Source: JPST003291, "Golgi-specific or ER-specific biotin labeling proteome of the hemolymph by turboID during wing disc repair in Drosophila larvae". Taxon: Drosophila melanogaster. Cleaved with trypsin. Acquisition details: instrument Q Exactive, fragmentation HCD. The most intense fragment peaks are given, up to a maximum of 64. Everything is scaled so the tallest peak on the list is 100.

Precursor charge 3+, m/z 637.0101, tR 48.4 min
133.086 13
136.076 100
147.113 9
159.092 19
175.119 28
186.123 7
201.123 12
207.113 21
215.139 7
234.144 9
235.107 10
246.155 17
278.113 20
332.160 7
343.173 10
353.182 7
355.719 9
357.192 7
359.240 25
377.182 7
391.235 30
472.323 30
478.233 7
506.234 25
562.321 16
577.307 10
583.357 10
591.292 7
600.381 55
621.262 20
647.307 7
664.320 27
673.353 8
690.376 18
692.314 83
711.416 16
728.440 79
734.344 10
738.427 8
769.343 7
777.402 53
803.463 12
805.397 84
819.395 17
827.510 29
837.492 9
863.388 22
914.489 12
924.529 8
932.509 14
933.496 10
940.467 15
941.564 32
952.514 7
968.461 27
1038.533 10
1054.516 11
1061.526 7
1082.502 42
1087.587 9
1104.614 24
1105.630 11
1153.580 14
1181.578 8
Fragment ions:
ion	m/z
y1	175.119
y2	246.155
y3	359.240
y4	472.323
y5	600.381
y6	728.440
y7	827.510
y9	1104.614
b3	343.173
b4	506.234
b5	692.314
b6	805.397
b7	968.461
b8	1082.502
b9	1181.578
b9²⁺	591.292
y5-NH3	583.357
y6-NH3	711.416
y8-NH3	924.529
y9-NH3	1087.587
a5	664.320
a6	777.402
a7	940.467
a9	1153.580
YN internal	278.113
YNV internal	377.182
Imm-Y	136.076
Imm-W	159.092
Peptide call: RGEYWIYNVQQILAR [high]
Modifications: none
Error: +4.1 ppm
Bonds covered: 12 of 14
Organism: Drosophila melanogaster
Precursor neutral mass: 1908.008 Da
Order not fixed by the main ion series: R1-E3